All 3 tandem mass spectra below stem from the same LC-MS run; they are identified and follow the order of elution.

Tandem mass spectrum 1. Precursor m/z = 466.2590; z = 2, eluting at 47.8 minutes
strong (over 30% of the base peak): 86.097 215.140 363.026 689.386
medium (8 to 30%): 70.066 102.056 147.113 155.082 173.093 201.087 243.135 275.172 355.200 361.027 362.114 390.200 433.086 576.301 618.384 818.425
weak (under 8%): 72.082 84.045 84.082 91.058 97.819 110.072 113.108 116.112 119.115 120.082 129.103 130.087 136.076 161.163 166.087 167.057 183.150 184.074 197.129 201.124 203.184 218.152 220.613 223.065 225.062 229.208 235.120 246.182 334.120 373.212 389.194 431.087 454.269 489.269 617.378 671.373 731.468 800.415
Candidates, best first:
1. LELSVDGAK, confident, 99%
Precursor mass error: +1.3 ppm
Cleavages seen: 8 of 8
Precursor neutral mass: 930.503 Da
Order not fixed by the main ion series: none
Peaks accounted for:
immonium L/I: 86.097
a2: 215.140
y7: 689.386
y6: 576.301
b2: 243.135
y3: 275.172
immonium E: 102.056
y4: 390.200
y8: 818.425
y1: 147.113
y8-H2O: 800.415
y1-H2O: 129.103
y5: 489.269
immonium V: 72.082
y1-NH3: 130.087
immonium E-H2O: 84.045
y2-NH3: 201.124
immonium K-NH3: 84.082
y7-H2O: 671.373
y2: 218.152

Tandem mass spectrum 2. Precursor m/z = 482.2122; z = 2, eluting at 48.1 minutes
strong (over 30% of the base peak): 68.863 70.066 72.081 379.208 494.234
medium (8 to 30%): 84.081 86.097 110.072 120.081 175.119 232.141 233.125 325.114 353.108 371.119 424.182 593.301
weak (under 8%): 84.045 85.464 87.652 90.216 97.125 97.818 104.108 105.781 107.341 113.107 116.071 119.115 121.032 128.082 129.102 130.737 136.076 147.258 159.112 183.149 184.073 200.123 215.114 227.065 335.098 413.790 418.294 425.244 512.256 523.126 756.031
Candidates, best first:
1. [-17.0265]-QDGSVDFGR, confident, 98%
Precursor mass error: +0.5 ppm
Cleavages seen: 6 of 8
Protein: Fibrinogen beta chain (FGB, P02675)
Taxon: Homo sapiens
Precursor neutral mass: 962.410 Da
Order not fixed by the main ion series: Q1-D2, G3-S4
Peaks accounted for:
y4: 494.234
y3: 379.208
immonium V: 72.081
y5: 593.301
immonium F: 120.081
y1: 175.119
b4-H2O: 353.108
y2: 232.141
b4: 371.119
y2-NH3: 215.114
a1: 84.045
b2: 227.065

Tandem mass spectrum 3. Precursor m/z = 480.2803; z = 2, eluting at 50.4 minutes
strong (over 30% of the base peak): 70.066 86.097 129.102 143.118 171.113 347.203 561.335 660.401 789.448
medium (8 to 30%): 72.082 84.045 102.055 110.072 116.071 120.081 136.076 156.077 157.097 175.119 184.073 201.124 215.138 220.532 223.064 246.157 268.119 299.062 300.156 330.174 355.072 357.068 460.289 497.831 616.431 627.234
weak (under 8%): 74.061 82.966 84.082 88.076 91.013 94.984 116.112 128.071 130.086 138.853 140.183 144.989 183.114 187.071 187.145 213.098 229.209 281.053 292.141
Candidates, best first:
1. GLEVTITAR, confident, 99%
Precursor mass error: +1.4 ppm
Cleavages seen: 7 of 8
Protein: Complement C3 (C3, P01024)
Taxon: Homo sapiens
Precursor neutral mass: 958.546 Da
Order not fixed by the main ion series: G1-L2
Peaks accounted for:
y5: 561.335
a2: 143.118
y6: 660.401
y7: 789.448
immonium L/I: 86.097
b2: 171.113
y3: 347.203
y4: 460.289
b3: 300.156
immonium V: 72.082
y1: 175.119
immonium E: 102.055
int VT: 201.124
immonium E-H2O: 84.045
y3-NH3: 330.174
y2: 246.157
int TI: 215.138
int VT-H2O: 183.114
immonium T: 74.061
int TI-CO: 187.145

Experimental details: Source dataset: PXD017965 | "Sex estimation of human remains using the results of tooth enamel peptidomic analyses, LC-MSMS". The specimen is from Homo sapiens. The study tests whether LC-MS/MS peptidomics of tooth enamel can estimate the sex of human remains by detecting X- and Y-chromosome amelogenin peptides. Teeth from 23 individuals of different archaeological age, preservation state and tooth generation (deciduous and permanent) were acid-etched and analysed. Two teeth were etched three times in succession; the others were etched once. Recorded for this sample: material: tooth enamel (archaeological remains). No protease was added before measurement. Instrument used: Q Exactive.